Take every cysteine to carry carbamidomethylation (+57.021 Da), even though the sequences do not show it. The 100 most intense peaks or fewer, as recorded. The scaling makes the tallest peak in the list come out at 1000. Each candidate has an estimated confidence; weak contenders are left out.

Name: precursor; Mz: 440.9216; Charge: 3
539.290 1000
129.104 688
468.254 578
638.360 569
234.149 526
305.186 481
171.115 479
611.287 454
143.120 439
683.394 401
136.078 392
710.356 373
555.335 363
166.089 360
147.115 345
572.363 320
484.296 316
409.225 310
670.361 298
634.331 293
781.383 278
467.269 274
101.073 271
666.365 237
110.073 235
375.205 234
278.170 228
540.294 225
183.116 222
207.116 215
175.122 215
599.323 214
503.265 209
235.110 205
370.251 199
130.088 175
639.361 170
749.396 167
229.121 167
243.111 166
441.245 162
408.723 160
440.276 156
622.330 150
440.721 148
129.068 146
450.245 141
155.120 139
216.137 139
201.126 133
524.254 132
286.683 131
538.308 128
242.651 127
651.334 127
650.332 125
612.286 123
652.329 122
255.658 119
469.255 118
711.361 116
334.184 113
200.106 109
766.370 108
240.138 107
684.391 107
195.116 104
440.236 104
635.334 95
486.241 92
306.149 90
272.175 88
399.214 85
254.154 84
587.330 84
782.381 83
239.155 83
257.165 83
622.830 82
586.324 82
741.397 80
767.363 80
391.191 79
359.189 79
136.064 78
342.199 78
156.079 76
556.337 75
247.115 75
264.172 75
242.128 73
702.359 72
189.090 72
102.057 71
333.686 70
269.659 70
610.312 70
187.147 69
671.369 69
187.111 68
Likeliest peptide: KQINAQVAYASK (confidence 99%)
PTMs: none
Chemical formula: C58H97N17O18
Precursor error: +17.6 ppm
Intensity explained: 48%
Bonds covered: 10 of 11
Species: Carnobacterium divergens
Neutral mass: 1319.743 Da
Residues whose order the peaks leave open: K1-Q2
Assigned peaks: 539.290 (y5) | 129.104 (y1-H2O) | 468.254 (y4) | 638.360 (y6) | 234.149 (y2) | 305.186 (y3) | 683.394 (b6) | 136.078 (immonium Y) | 555.335 (b5) | 147.115 (y1) | 484.296 (b4) | 467.269 (b4-NH3) | 101.073 (immonium Q) | 666.365 (b6-NH3) | 375.205 (y7-NH3++) | 278.170 (b5++) | 540.294 (y5 iso1) | 370.251 (b3) | 130.088 (y1-NH3) | 639.361 (y6 iso1) | 749.396 (y7-NH3) | 450.245 (y4-H2O) | 216.137 (y2-H2O) | 538.308 (b5-NH3) | 242.651 (b4++) | 469.255 (y4 iso1) | 334.184 (internal-VAY) | 240.138 (b2-NH3) | 684.391 (b6 iso1) | 306.149 (internal-AYA) | 239.155 (b2-H2O) | 257.165 (b2) | 342.199 (b6++) | 556.337 (b5 iso1) | 333.686 (b6-NH3++) | 269.659 (b5-NH3++)

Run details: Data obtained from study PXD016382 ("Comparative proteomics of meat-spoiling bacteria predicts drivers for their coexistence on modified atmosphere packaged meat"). The sample: material: bacterial cells; medium: meat simulation medium; time: exponential growth phase. The protein sample was treated with trypsin for digestion. Instrument: Q Exactive HF-X (fragmentation by HCD).